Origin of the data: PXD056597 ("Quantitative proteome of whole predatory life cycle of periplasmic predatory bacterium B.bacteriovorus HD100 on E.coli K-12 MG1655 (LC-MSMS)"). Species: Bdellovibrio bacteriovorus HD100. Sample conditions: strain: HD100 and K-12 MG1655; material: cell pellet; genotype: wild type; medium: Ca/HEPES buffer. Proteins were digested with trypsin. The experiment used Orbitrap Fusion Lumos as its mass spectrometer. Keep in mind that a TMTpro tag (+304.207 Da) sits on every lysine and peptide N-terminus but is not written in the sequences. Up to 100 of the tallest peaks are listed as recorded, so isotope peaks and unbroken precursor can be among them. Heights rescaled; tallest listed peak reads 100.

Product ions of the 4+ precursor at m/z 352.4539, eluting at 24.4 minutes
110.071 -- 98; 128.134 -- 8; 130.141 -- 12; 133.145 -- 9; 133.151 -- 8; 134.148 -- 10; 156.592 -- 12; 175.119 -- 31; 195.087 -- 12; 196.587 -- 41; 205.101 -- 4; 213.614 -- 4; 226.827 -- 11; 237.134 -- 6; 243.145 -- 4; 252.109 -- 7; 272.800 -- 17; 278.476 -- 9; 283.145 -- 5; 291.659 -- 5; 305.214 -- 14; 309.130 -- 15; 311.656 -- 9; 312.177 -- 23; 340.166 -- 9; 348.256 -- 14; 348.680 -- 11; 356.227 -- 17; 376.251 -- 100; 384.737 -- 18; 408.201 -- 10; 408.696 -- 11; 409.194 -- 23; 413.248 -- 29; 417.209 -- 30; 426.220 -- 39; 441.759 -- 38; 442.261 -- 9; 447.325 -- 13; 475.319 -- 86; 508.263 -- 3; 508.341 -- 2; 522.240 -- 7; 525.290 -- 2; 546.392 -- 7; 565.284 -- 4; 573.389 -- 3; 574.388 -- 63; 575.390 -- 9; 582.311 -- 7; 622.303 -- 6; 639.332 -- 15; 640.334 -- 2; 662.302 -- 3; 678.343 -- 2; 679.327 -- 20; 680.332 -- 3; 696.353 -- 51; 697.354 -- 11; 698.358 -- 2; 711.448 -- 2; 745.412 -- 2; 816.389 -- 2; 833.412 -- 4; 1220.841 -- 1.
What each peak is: [(110.071, "imm(H)"), (128.134, "tag reporter"), (130.141, "tag reporter"), (133.145, "tag reporter"), (133.151, "tag reporter"), (134.148, "tag reporter"), (156.592, "y2++"), (175.119, "y1"), (195.087, "internal HG"), (205.101, "y3-NH3++"), (213.614, "y3++"), (237.134, "internal VH"), (252.109, "internal NH"), (278.476, "y8+++"), (283.145, "y5-NH3++"), (291.659, "y5++"), (305.214, "intact tag"), (309.130, "internal HGGG"), (311.656, "y6-NH3++"), (312.177, "y2"), (340.166, "y7-NH3++"), (348.256, "a1"), (348.680, "y7++"), (356.227, "b4++"), (376.251, "b1"), (384.737, "b5++"), (408.201, "internal GVNH"), (408.696, "y8-NH3++"), (409.194, "y3-NH3"), (413.248, "b6++"), (417.209, "y8++"), (426.220, "y3"), (441.759, "b7++"), (442.261, "b7++ 13C"), (447.325, "a2"), (475.319, "b2"), (508.263, "y4-NH3"), (525.290, "y4"), (546.392, "a3"), (565.284, "y5-NH3"), (574.388, "b3"), (575.390, "b3 13C"), (582.311, "y5"), (622.303, "y6-NH3"), (639.332, "y6"), (640.334, "y6 13C"), (679.327, "y7-NH3"), (680.332, "y7-NH3 13C"), (696.353, "y7"), (697.354, "y7 13C"), (698.358, "y7 13C2"), (711.448, "b4"), (816.389, "y8-NH3"), (833.412, "y8")]
Best match: AVVHGGGVNHR [firm]
Mods: only the fixed ones; Elemental formula: C54[13C]7H100N20[15N]2O16; Precursor error: +0.1 ppm; Bonds covered: 10 of 10; From protein: Probable nicotinate-nucleotide pyrophosphorylase [carboxylating] (nadC, Q6MJL3); Precursor neutral mass: 1405.786 Da